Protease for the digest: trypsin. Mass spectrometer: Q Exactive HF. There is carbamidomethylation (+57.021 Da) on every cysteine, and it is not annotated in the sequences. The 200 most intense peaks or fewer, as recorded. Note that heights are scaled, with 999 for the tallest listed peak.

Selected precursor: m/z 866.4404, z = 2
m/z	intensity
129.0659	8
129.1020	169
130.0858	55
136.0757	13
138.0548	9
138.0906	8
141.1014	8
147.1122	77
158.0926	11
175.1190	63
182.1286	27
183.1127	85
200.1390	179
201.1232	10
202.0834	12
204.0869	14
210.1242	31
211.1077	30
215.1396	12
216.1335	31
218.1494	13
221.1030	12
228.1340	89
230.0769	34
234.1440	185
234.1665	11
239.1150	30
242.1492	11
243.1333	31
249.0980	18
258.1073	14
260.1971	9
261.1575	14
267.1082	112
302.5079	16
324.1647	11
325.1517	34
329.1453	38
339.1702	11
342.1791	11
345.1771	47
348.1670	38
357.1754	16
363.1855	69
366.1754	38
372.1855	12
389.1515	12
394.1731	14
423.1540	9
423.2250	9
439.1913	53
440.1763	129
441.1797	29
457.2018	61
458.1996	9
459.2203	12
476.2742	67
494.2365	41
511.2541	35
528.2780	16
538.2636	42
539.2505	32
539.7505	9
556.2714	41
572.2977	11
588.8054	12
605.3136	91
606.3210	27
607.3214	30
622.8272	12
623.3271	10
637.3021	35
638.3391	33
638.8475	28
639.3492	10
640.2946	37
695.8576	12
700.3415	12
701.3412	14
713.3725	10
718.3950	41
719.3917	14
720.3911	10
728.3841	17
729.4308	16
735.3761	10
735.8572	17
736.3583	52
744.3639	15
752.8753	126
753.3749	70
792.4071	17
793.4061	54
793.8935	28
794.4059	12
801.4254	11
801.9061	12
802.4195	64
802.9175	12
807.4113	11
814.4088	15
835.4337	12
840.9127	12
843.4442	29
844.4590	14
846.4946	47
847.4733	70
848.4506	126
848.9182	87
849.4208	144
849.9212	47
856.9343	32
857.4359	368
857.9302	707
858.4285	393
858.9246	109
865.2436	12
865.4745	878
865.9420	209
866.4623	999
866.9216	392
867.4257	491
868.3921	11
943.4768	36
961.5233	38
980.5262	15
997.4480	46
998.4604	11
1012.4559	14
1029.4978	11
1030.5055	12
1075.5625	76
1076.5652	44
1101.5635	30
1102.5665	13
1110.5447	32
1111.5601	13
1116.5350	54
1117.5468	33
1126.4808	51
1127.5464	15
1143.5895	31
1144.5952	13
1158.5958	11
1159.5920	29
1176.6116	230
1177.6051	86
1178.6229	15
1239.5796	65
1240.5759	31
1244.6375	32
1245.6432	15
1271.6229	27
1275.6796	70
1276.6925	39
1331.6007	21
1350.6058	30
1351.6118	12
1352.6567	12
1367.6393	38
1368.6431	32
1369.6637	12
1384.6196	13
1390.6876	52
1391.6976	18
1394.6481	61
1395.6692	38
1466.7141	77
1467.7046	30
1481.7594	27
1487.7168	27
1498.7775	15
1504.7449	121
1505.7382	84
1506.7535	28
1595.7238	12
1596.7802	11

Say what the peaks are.
y1 +K (147.1122), y2 +S (234.1440), y3 +E (363.1855), y4 +L (476.2742), y5 +E (605.3136), y6 +I (718.3950), y7 +K (846.4946), y8 +D (961.5233), y9 +N (1075.5625), y10 +T (1176.6116), y10^2 (588.8054), y11 +V (1275.6796), y11^2 (638.3391), y12 +D (1390.6876), y12^2 (695.8576), y13 +N (1504.7449), y13^2 (752.8753), y14^2 +V (802.4195), b2 +QV (228.1340), b3 +N (342.1791), b4 +D (457.2018), b5 +V (556.2714), y1-H2O (129.1020), y1-NH3 (130.0858), y2-H2O (216.1335), y3-H2O (345.1771), y10-H2O (1158.5958), y10-NH3 (1159.5920), y13-NH3 (1487.7168), y13-NH3^2 (744.3639), y14-H2O^2 (793.4061), y14-NH3^2 (793.8935), b2-H2O (210.1242), b2-NH3 (211.1077), b3-H2O (324.1647), b3-NH3 (325.1517), b4-H2O (439.1913), b4-NH3 (440.1763), b5-H2O (538.2636), b5-NH3 (539.2505), b6-NH3 (640.2946), b9-NH3 (997.4480), b10-NH3 (1110.5447), b11-NH3 (1239.5796), b12-NH3 (1352.6567), a2 (200.1390), a5 (528.2780), prec-H2O^2 (857.4359), prec-NH3^2 (857.9302), int. VT-H2O (183.1127), int. VT (201.1232), int. ND-CO (202.0834), int. IE-CO (215.1396), int. ND (230.0769), int. IE (243.1333), int. VND (329.1453), int. TNDK (459.2203), b4-NH3 13C (441.1797), y5 13C (606.3210), y6 13C (719.3917), y6 13C2 (720.3911), y13^2 13C (753.3749), y14^2 13C (802.9175), prec-NH3^2 13C (858.4285), prec-NH3^2 13C2 (858.9246), y9 13C (1076.5652), y10 13C (1177.6051), b11-NH3 13C (1240.5759), y11 13C (1276.6925), y12 13C (1391.6976), y13 13C (1505.7382), y13 13C2 (1506.7535)

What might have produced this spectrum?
{"QVNDVTNDKIELESK": "99%"}
Looks chimeric with: HEVQLECTVSSNMAK (2+), giving y2 (218.1494), b2 (267.1082), b3 (366.1754), b4 (494.2365), b5 (607.3214), b6 (736.3583), y10 (1126.4808), b12 (1384.6196)